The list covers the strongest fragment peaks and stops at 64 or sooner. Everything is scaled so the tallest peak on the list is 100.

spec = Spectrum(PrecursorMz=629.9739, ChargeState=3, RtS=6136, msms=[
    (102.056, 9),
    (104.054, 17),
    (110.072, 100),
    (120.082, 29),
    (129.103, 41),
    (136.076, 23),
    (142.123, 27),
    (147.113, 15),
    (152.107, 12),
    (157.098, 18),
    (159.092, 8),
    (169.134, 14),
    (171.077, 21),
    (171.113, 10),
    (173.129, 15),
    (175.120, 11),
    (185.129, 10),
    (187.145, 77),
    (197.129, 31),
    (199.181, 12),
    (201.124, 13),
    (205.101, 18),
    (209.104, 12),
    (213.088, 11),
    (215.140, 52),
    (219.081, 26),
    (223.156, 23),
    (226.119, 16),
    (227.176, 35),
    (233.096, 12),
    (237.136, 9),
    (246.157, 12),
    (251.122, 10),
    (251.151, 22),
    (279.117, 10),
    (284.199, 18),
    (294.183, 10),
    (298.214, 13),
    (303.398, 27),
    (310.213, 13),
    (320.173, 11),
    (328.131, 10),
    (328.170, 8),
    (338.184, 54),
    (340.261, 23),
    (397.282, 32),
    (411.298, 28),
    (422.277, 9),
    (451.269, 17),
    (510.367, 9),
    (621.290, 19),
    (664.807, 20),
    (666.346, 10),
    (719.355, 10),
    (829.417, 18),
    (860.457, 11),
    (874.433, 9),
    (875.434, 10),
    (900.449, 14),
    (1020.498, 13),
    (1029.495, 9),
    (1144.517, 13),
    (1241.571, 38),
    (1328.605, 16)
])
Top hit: LTLTMSPDEAYEDKFK, very high
PTMs: none; Elemental formula: C84H130N18O29S; Calculated mass: 1886.8972 Da; Intensity explained: 38%
Peak assignments: 187.145 is a2; 215.140 is b2; 129.103 is y1-H2O; 1241.571 is y10; 197.129 is b2-H2O; 120.082 is imm(F); 136.076 is imm(Y); 664.807 is y11(2+); 621.290 is y10(2+); 829.417 is y6; 104.054 is imm(M); 1328.605 is y11; 147.113 is y1; 900.449 is y7; 310.213 is b3-H2O; 1144.517 is y9; 294.183 is y2; 666.346 is y5; 422.277 is y3; 102.056 is imm(E); 1029.495 is y8

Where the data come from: The sample is from Drosophila melanogaster. The sample was digested using trypsin. The data were collected using HCD fragmentation.